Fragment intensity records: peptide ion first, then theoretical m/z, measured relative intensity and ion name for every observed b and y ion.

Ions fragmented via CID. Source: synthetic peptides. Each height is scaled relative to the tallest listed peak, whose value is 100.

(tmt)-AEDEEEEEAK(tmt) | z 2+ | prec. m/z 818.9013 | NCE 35
301.207	8	b1
376.276	19	y1
430.250	20	b2
447.313	39	y2
545.277	100	b3
546.767	21	y7 2+
576.355	27	y3
674.319	20	b4
705.398	27	y4
803.362	22	b5
834.441	19	y5
932.405	22	b6
963.483	13	y6
1061.447	25	b7
1092.526	64	y7
1190.490	33	b8
1207.553	24	y8
1261.527	16	b9
1336.595	12	y9

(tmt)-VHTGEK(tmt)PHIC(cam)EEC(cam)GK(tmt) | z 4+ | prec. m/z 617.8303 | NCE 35
233.652	2	b2 2+
284.176	1	b3 2+
297.168	8	y3 2+
312.687	4	b4 2+
329.239	9	b1
361.689	3	y4 2+
370.894	5	b6 3+
376.276	17	y1
377.208	5	b5 2+
403.245	8	b7 3+
421.200	1	y8 3+
426.210	16	y5 2+
433.297	77	y2
448.931	75	b8 3+
466.298	12	b2
486.626	27	b9 3+
506.225	9	y6 2+
539.969	33	b10 3+
555.837	63	b6 2+
562.768	12	y7 2+
567.345	10	b3
572.637	17	y10 3+
582.984	68	b11 3+
593.328	75	y3
604.364	16	b7 2+
624.367	5	b4
625.998	11	b12 3+
631.297	11	y8 2+
634.659	4	y12 3+
668.341	25	y13 3+
672.893	100	b8 2+
679.823	48	y9 2+
698.348	9	b14 3+
714.028	10	y14 3+
722.370	36	y4
729.435	29	b9 2+
753.409	27	b5
809.450	11	b10 2+
851.413	29	y5
858.452	2	y10 2+
873.972	5	b11 2+
922.974	2	y11 2+
938.493	12	b12 2+
951.484	2	y12 2+
1002.008	2	y13 2+
1011.444	23	y6
1070.538	2	y14 2+
1110.667	1	b6
1124.528	4	y7

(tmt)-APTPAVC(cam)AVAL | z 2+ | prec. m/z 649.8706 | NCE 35
499.308	100	b3
533.275	10	y5
632.344	14	y6
766.466	19	b6
800.433	5	y8
926.497	5	b7
997.534	10	b8
998.534	5	y10

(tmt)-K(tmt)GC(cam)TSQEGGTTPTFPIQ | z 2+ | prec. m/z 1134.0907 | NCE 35
357.213	11	y3
504.282	11	y4
587.428	11	b1
605.329	1	y5
644.450	5	b2
653.845	3	b8 2+
682.356	8	b9 2+
702.382	29	y6
783.403	66	b11 2+
803.430	8	y7
804.480	5	b3
831.930	3	b12 2+
882.454	60	b13 2+
904.477	4	y8
905.528	4	b4
955.988	98	b14 2+
961.499	3	y9
992.560	4	b5
1004.514	26	b15 2+
1018.520	5	y10
1061.056	100	b16 2+
1120.619	6	b6
1147.563	1	y11
1249.661	33	b7
1275.622	1	y12
1306.683	10	b8
1362.654	3	y13
1363.704	6	b9
1463.701	2	y14
1464.752	19	b10
1565.799	84	b11
1680.753	1	y16
1763.900	13	b13
1910.968	28	b14

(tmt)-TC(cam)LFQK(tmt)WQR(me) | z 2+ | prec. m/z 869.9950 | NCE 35
317.193	5	y2
331.218	27	b1
430.769	2	y4 2+
491.249	46	b2
494.798	5	y5 2+
503.272	23	y3
568.332	12	y6 2+
604.333	54	b3
618.862	66	b6 2+
624.874	11	y7 2+
704.890	19	y8 2+
711.902	84	b7 2+
751.401	55	b4
775.931	100	b8 2+
860.530	55	y4
879.460	34	b5
988.589	45	y5
1135.657	54	y6
1236.718	35	b6
1248.741	20	y7
1408.772	43	y8
1422.797	24	b7
1550.855	44	b8

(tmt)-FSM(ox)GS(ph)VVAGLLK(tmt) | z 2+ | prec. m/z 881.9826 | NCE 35
376.276	90	y1
377.239	36	b1
464.271	12	b2
464.823	3	y7 2+
489.360	47	y2
548.322	3	y8 2+
576.833	3	y9 2+
602.444	14	y3
611.306	17	b3
650.351	5	y10 2+
659.465	76	y4
668.328	11	b4
693.867	18	y11 2+
730.502	100	y5
829.571	64	y6
835.326	22	b5
928.639	74	y7
934.394	9	b6
1033.463	39	b7
1095.638	8	y8
1104.500	27	b8
1152.659	5	y9
1161.521	10	b9
1274.605	22	b10
1299.694	5	y10
1386.727	16	y11
1387.689	30	b11

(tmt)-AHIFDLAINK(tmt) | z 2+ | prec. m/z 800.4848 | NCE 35
301.207	24	b1
376.276	45	y1
394.266	1	y5 2+
407.226	3	b5 2+
438.266	49	b2
463.768	14	b6 2+
490.319	37	y2
499.287	4	b7 2+
551.350	41	b3
603.403	37	y3
612.851	4	b9 2+
650.385	8	y9 2+
674.440	39	y4
698.419	21	b4
787.524	55	y5
813.446	100	b5
902.551	31	y6
926.530	27	b6
997.567	38	b7
1049.619	82	y7
1110.651	21	b8
1162.703	30	y8
1224.694	15	b9
1299.762	21	y9

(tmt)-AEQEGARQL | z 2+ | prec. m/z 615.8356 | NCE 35
260.160	2	y2
301.207	11	b1
416.262	4	y3
430.250	34	b2
465.736	2	y8 2+
486.259	100	b7 2+
487.299	13	y4
544.320	55	y5
550.288	40	b8 2+
558.308	18	b3
673.363	6	y6
687.351	62	b4
744.373	16	b5
801.421	24	y7
815.410	26	b6
930.464	16	y8
971.511	2	b7

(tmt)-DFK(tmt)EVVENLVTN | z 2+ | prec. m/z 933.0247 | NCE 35
345.197	4	b1
588.855	4	b6 2+
653.376	13	b7 2+
710.398	31	b8 2+
766.940	95	b9 2+
816.474	100	b10 2+
849.523	3	b3
866.998	37	b11 2+
978.566	3	b4
1077.635	4	b5
1176.703	5	b6
1305.745	5	b7
1419.788	2	b8
1520.852	2	y11
1532.872	1	b9
1631.941	1	b10